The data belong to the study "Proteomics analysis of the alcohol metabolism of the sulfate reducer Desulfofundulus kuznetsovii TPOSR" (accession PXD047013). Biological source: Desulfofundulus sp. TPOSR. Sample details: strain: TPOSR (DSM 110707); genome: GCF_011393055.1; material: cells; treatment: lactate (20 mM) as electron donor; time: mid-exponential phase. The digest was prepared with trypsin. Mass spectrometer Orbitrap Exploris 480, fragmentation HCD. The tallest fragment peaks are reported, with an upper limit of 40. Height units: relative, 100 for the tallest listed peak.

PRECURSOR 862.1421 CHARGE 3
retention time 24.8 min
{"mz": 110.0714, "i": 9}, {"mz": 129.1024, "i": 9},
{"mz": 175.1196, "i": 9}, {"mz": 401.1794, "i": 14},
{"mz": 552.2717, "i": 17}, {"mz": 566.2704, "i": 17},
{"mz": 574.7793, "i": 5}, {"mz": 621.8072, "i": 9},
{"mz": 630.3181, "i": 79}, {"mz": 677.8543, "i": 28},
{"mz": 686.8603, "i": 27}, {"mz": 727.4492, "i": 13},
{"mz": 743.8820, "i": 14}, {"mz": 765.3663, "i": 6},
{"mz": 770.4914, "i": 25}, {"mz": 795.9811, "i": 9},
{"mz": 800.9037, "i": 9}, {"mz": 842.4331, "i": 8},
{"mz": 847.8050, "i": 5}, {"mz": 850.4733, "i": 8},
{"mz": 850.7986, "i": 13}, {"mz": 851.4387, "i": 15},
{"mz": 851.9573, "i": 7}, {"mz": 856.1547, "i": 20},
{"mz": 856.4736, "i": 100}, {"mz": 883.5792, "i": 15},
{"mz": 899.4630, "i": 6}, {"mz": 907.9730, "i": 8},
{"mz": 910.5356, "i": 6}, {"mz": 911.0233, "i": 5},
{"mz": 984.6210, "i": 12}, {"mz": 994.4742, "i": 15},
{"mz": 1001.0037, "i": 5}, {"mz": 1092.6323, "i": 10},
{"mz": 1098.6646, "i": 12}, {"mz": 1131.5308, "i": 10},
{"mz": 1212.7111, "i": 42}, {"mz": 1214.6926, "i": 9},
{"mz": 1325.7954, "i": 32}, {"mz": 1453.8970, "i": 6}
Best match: REDLNHTGAHKINNTIGQILLAR (confidence 0.99)
Calculated monoisotopic mass: 2583.3994 Da
Observed mass: 2583.404 Da
Order taken from the database: R1-D3, L4-H6, T7-A9, G17-A22
Assignments: immonium H at 110.0714, y1 at 175.1196, b3 at 401.1794, b10++ at 566.2704, b11-NH3++ at 621.8072, b11++ at 630.3181, b12-H2O++ at 677.8543, b12++ at 686.8603, y13++ at 727.4492, b13++ at 743.8820, b6 at 765.3663, y7 at 770.4914, y14++ at 795.9811, b14++ at 800.9037, precursor-NH3+++ at 856.4736, y8 at 883.5792, b16-NH3++ at 899.4630, b16++ at 907.9730, y17++ at 910.5356, y9 at 984.6210, b9 at 994.4742, y20++ at 1092.6323, y10 at 1098.6646, b10 at 1131.5308, y11 at 1212.7111, y12 at 1325.7954, y13 at 1453.8970